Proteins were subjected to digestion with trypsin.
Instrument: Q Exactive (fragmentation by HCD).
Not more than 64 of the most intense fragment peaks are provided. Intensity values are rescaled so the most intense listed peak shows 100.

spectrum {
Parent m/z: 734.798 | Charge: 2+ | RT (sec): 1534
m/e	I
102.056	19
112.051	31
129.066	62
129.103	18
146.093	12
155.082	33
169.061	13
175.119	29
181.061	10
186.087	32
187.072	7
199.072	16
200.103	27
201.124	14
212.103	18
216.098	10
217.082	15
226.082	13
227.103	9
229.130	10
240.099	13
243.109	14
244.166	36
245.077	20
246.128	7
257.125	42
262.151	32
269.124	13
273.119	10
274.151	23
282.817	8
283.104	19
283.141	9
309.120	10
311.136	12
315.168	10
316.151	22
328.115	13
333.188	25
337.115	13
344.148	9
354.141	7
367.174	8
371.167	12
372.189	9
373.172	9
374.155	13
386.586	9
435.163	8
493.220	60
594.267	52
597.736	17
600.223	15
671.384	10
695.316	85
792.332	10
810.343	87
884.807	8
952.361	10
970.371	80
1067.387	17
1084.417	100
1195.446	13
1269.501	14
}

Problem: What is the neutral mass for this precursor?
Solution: Neutral mass: 1467.581 Da; formula: (m/z − 1.00728) × 2.

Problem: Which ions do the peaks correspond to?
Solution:
- 175.119: y_1
- 262.151: y_2
- 333.188: y_3
- 493.220: y_4
- 594.267: y_5
- 695.316: y_6
- 810.343: y_7
- 970.371: y_8
- 1084.417: y_9
- 1269.501: y_11
- 129.066: b_2
- 200.103: b_3
- 257.125: b_4
- 792.332: y_7-H2O
- 952.361: y_8-H2O
- 1067.387: y_9-NH3
- 1195.446: y_10-NH3
- 597.736: y_10-H2O(2+)
- 367.174: b_5-H2O
- 229.130: a_4
- 186.087: internal GQ
- 199.072: internal DT-H2O
- 217.082: internal DT
- 243.109: internal QN
- 371.167: internal AGQN

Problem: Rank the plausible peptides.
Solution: GAAGQNC(cam)DTTC(cam)ASR (prob. 99%)

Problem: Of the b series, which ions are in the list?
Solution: b2, b3 and b4.

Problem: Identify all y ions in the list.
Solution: y1, y2, y3, y4, y5, y6, y7, y8, y9 and y11.

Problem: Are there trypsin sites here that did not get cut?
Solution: None.